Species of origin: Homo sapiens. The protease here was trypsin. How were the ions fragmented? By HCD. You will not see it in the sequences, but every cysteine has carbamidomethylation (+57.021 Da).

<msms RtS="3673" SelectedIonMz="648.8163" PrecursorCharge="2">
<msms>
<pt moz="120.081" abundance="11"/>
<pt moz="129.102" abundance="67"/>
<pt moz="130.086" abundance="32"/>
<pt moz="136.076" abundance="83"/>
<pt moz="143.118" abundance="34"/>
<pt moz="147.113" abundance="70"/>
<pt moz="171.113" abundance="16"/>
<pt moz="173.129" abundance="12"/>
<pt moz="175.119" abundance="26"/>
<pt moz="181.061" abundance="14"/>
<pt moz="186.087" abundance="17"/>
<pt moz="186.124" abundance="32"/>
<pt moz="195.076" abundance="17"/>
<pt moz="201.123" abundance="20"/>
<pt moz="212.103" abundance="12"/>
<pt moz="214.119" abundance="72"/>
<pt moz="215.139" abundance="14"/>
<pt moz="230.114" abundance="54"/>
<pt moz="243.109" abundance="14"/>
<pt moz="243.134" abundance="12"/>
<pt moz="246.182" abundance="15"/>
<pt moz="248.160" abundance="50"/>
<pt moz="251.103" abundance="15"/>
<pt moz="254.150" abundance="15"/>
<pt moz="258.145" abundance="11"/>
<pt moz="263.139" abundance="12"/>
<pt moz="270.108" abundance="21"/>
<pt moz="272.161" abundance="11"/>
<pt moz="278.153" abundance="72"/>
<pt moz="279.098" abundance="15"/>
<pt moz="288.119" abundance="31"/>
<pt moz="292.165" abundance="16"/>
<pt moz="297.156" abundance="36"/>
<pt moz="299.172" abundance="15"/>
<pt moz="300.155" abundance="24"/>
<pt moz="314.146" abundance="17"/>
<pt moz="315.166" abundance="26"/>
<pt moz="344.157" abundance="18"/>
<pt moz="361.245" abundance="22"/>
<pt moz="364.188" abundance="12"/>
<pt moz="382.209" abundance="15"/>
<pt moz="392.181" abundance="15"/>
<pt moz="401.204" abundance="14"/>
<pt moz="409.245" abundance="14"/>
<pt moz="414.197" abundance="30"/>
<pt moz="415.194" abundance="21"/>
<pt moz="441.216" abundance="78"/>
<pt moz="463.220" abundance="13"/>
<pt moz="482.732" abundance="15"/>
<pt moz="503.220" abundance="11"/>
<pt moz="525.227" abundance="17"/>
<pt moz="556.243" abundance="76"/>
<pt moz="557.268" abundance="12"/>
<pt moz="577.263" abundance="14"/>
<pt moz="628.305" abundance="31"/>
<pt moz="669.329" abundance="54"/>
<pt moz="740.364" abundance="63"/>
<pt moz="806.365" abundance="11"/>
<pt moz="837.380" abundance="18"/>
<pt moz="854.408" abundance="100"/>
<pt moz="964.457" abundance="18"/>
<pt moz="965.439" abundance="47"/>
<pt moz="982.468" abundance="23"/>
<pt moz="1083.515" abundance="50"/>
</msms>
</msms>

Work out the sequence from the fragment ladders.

The precursor, m/z 648.8163 with charge state 2+, has neutral mass 1295.618 Da.

y series, C-terminal end first, starting from the mass of water plus a proton (19.018):
y1 147.113: +128.095 = K
y2 278.153: +131.040 = M
y3 441.216: +163.063 = Y
y4 556.243: +115.027 = D
y5 669.329: +113.086 = L/I
y6 740.364: +71.035 = A
y7 854.408: +114.044 = N
y8 982.468: +128.060 = Q
y9 1083.515: +101.047 = T
Going from the last y ion to the whole peptide (MH+): 213.11 = a gap, perhaps G + R, or N + V

Reading the b ions from the N-terminus, with a proton (1.007) as the start:
b2 214.119: +213.112 = a gap, perhaps G + R, or N + V
b3 315.166: +101.047 = T
b5 557.268: +242.102 = a gap, perhaps N + Q
b6 628.305: +71.037 = A

Result: [213.112]TQNALDYMK, incomplete where a mass is shown. L stands for leucine or isoleucine, which have the same mass.

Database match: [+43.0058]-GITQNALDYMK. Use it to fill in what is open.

The gap of 213.112 is [+43.0058]-GI, calculated 213.111.
Whole peptide: calculated 1295.618 Da, measured 1295.618.

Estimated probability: 0.99
Annotated peaks: y7 (854.408), imm(Y) (136.076), y3 (441.216), y4 (556.243), b2 (214.119), y2 (278.153), y1 (147.113), y1-H2O (129.102), y6 (740.364), int(TQ) (230.114), y5 (669.329), y9 (1083.515), y8-NH3 (965.439), b3-H2O (297.156), a2 (186.124), y1-NH3 (130.086), b6 (628.305), int(NALD) (414.197), b3 (315.166), int(ALD) (300.155), y8 (982.468), int(TQNA) (415.194), y8-H2O (964.457), y7-NH3 (837.380), int(TQN) (344.157), int(QNA) (314.146), int(NA) (186.087), int(DY) (279.098), int(NAL) (299.172), int(LDY) (392.181), int(DY-CO) (251.103), y8-H2O^2 (482.732), int(QN) (243.109), int(IT) (215.139), int(ALDY) (463.220), int(TQ-H2O) (212.103), b5 (557.268)